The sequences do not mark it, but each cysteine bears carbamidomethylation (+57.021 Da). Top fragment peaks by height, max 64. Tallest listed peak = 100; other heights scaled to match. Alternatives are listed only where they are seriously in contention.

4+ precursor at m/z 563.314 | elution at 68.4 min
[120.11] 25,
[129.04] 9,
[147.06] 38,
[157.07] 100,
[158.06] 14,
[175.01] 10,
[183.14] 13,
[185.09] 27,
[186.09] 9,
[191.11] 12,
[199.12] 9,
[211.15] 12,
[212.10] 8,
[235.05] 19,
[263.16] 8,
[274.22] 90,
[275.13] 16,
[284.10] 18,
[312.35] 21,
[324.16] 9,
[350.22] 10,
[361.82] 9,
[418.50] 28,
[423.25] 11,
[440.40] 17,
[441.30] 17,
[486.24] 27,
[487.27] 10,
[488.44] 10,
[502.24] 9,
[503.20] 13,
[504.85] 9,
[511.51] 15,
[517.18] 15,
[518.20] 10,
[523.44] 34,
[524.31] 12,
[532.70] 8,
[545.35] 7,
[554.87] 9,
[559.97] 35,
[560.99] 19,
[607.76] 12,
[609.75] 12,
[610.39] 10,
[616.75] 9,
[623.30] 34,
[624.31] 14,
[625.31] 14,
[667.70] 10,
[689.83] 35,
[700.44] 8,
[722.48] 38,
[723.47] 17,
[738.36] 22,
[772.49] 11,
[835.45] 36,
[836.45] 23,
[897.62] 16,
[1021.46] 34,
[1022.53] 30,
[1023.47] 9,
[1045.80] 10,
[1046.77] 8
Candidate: ALGGAARPDLPADPIIVHPDVR (confidence 99%)
Bonds covered: 8 of 21 | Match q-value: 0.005 | Neutral mass: 2249.227 Da | Residues whose order the peaks leave open: A1-L2, G3-D13, P14-I15, P19-D20
Peak labels:
157.07 → a(2) or y(1)-H2O
175.01 → y(1)
185.09 → b(2)
274.22 → y(2)
312.35 → y(5)^2+
361.82 → y(6)^2+
423.25 → b(6)-H2O
486.24 → y(4)
487.27 → y(4) isotope
523.44 → y(9)^2+
623.30 → y(5)
624.31 → y(5) isotope
689.83 → y(20)^3+
722.48 → y(6)
723.47 → y(6) isotope
835.45 → y(7)
836.45 → y(7) isotope

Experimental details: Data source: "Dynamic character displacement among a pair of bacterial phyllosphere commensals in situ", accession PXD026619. The study's record names Rhizobium sp. Leaf68 and Sphingomonas sp. Leaf257. Proteins were digested with trypsin. Spectra from Orbitrap Fusion, fragmentation method HCD. The fragment scans are low resolution (about ±0.5 m/z).